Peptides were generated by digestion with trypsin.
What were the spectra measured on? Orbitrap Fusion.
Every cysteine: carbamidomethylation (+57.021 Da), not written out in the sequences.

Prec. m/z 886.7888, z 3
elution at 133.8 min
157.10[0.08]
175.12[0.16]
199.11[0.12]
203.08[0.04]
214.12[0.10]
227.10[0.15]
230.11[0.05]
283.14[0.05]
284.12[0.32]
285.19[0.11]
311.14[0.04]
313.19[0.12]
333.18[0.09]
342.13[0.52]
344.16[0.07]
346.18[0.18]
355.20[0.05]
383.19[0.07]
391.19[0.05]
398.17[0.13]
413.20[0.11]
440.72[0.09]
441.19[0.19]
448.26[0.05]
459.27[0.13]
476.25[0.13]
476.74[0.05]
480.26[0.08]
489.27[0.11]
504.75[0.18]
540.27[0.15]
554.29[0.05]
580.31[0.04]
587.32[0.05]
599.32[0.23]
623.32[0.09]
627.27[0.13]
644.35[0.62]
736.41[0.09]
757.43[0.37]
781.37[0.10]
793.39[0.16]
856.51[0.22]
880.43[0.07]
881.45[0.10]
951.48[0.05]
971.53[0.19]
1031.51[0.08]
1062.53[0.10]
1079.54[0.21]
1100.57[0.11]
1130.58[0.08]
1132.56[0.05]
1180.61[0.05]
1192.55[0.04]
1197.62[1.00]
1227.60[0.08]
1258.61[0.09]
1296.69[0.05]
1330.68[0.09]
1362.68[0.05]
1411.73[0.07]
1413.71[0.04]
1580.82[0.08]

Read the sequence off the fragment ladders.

The precursor is at m/z 886.7888, its charge is 3+, and its neutral mass is 2657.345 Da.

With water plus a proton (19.018) as the starting point, the y ladder from the C-terminus reads:
y1 175.12: +156.10 = R
y3 346.18: +171.06 = a gap, perhaps G + N
y4 459.27: +113.09 = L/I
y5 587.32: +128.05 = Q
y6 644.35: +57.03 = G
y7 757.43: +113.08 = L/I
y8 856.51: +99.08 = V
y9 971.53: +115.02 = D
y10 1100.57: +129.04 = E
y11 1197.62: +97.05 = P
y12 1296.69: +99.07 = V
y13 1411.73: +115.04 = D
What remains between the final y ion and the whole peptide (MH+)? 1246.62 = a gap (residues unknown)

b series, reading in from the N-terminus, initial value a proton (1.007):
b ion 157.10: +156.09 = a gap, perhaps R, or G + V
b ion 214.12: +57.02 = G
b ion 313.19: +99.07 = V
b ion 476.25: +163.06 = Y
b ion 623.32: +147.07 = F
b ion 736.41: +113.09 = L/I
b ion 1362.68: +626.27 = a gap (residues unknown)

Across the two ladders, b 736.41 to the complement of y 1411.73: 511.22 = a gap (residues unknown)

Partial sequence: <gap 156.09>GVYFL<gap 511.22>DVPEDVLGQL<gap 171.06>R. Leu and Ile weigh the same, so both are written L.

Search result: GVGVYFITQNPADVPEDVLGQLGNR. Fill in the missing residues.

Gap 156.09 -> GV (156.090)
Gap 511.22 -> TQNPA (511.239)
Gap 171.06 -> GN (171.064)
The whole peptide comes to 2657.345 Da, against 2657.345 measured.

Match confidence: 99%
Fragment matches:
1197.62  y11
644.35  y6
342.13  internal PED
757.43  y7
284.12  internal PAD
599.32  y11(2+)
856.51  y8
1079.54  b10
971.53  y9
346.18  y3
175.12  y1
227.10  internal PE
476.25  b5
459.27  y4
398.17  internal NPAD
313.19  b4
199.11  internal PE-CO
1100.57  y10
285.19  a4
1062.53  b10-NH3
214.12  b3
623.32  b6
736.41  b7
157.10  b2
344.16  internal TQN
383.19  internal PADV
1411.73  y13
554.29  internal PEDVL
448.26  a5
283.14  internal NPA
1362.68  b13
587.32  y5
1180.61  y11-NH3
1296.69  y12
230.11  internal TQ
311.14  internal YF